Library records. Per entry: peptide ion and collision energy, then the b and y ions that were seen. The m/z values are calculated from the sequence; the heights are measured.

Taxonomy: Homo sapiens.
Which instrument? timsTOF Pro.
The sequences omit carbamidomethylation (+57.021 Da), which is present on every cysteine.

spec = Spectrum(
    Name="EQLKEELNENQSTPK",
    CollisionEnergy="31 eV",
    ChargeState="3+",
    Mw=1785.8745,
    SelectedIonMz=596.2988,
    moz=[1030.516, 917.432, 870.457, 803.389, 757.373, 674.347, 628.330, 560.304, 557.275, 499.287, 432.245, 402.198, 379.190, 244.166],
    h=[802, 654, 568, 667, 741, 691, 729, 568, 556, 1000, 988, 494, 704, 617],
    label=["y9+", "y8+", "b7+", "y7+", "b6+", "y6+", "b5+", "y5+", "b9++", "b4+", "y4+", "y7++", "b6++", "y2+"]
)

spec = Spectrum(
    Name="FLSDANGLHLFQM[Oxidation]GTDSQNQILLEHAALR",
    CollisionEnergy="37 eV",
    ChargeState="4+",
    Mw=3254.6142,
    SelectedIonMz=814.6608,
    moz=[1219.616, 1163.690, 1094.544, 1068.547, 1046.973, 1035.631, 955.463, 922.547, 883.463, 809.463, 804.429, 746.915, 703.399, 696.379, 567.336, 534.256, 518.319, 461.777, 430.277, 359.240, 348.693, 348.192, 288.203, 284.172, 261.160],
    h=[598, 253, 575, 483, 724, 563, 529, 874, 896, 644, 678, 621, 793, 287, 747, 391, 644, 632, 632, 896, 1000, 379, 747, 770, 965],
    label=["y21++", "y10+", "y19++", "b10+", "b19++", "y9+", "b9+", "y8+", "y16++", "y7+", "y14++", "y13++", "y12++", "y6+", "y5+", "b5+", "y9++", "y8++", "y4+", "y3+", "y6++", "b3+", "y2+", "y5++", "b2+"]
)

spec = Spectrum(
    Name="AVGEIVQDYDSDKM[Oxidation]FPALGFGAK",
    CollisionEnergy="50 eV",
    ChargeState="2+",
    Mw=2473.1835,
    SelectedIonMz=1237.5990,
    moz=[1499.720, 1384.693, 1292.564, 1182.634, 1090.505, 1054.539, 907.504, 812.415, 760.435, 697.388, 592.345, 569.329, 479.261, 470.261, 422.240, 275.171],
    h=[627, 537, 463, 433, 1000, 627, 537, 522, 851, 716, 418, 657, 866, 925, 925, 672],
    label=["y14+", "y13+", "b12+", "y11+", "b10+", "y10+", "y9+", "b8+", "y8+", "b7+", "y6+", "b6+", "y5+", "b5+", "y4+", "y3+"]
)

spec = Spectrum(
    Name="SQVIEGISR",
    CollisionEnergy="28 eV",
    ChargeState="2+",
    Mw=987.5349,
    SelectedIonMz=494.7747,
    moz=[901.510, 814.430, 773.452, 674.383, 561.299, 432.257, 375.235, 315.166],
    h=[157, 224, 1000, 791, 918, 679, 545, 187],
    label=["y8+", "b8+", "y7+", "y6+", "y5+", "y4+", "y3+", "b3+"]
)

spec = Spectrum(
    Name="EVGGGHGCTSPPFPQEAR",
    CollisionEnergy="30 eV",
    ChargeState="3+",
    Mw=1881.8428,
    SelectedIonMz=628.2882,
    moz=[1028.516, 942.373, 941.484, 855.341, 844.431, 827.873, 799.362, 754.294, 747.378, 742.341, 600.310, 594.263, 568.743, 537.242, 503.257, 471.690, 471.246, 422.719, 375.199, 374.193, 300.659],
    h=[75, 796, 374, 272, 422, 517, 218, 245, 463, 469, 796, 95, 469, 564, 524, 503, 966, 626, 224, 646, 1000],
    label=["y9+", "b10+", "y8+", "b9+", "y7+", "y16++", "y15++", "b8+", "y6+", "y13++", "y5+", "b7+", "b12++", "b6+", "y4+", "b10++", "y8++", "y7++", "y3+", "y6++", "y5++"]
)

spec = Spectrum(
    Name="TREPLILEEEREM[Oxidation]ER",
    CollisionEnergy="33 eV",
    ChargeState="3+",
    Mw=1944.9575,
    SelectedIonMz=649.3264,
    moz=[1210.631, 1081.589, 994.426, 952.546, 844.912, 823.504, 821.909, 780.390, 748.391, 710.420, 683.870, 675.322, 618.780, 597.336, 580.240, 562.238, 541.298, 497.717, 484.251, 476.777, 451.197, 433.195, 387.199, 368.674, 258.156],
    h=[340, 100, 200, 450, 265, 225, 260, 320, 230, 1000, 120, 245, 280, 760, 220, 270, 270, 165, 290, 330, 150, 440, 375, 715, 120],
    label=["b10+", "b9+", "y7+", "b8+", "y13++", "b7+", "b13++", "y12++", "b12++", "b6+", "b11++", "y10++", "y9++", "b5+", "y4+", "y8++", "b9++", "y7++", "b4+", "b8++", "y3+", "y6++", "b3+", "y5++", "b2+"]
)

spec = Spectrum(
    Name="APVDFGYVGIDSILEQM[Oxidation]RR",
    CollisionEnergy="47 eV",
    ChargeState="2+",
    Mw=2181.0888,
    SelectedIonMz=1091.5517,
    moz=[1333.689, 1134.547, 1048.557, 906.436, 849.414, 606.314, 587.282, 530.261, 478.255, 331.220],
    h=[625, 862, 788, 712, 125, 350, 763, 712, 1000, 600],
    label=["y11+", "b11+", "y8+", "b9+", "b8+", "y4+", "b6+", "b5+", "y3+", "y2+"]
)